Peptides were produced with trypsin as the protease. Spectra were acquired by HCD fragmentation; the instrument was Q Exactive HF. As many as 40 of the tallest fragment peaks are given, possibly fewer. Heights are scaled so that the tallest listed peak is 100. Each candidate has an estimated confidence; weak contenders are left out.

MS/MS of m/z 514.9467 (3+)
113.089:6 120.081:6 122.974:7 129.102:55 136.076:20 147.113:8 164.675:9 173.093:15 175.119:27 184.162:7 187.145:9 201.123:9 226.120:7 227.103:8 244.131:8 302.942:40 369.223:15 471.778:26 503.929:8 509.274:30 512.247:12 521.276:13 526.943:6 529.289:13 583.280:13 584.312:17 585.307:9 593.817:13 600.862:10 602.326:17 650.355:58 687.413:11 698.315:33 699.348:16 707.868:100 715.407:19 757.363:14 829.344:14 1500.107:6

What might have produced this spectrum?
KDLEDQEQLLRR (0.99)

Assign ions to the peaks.
y1 (175.119) | b2-H2O (226.120) | b2-NH3 (227.103) | b2 (244.131) | y7++ (471.778) | precursor-NH3+++ (509.274) | y8++ (529.289) | b5-H2O (583.280) | y9++ (593.817) | y10++ (650.355) | y11-NH3++ (699.348) | y11++ (707.868)

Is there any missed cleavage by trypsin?
2 left uncut: after K1 and R11.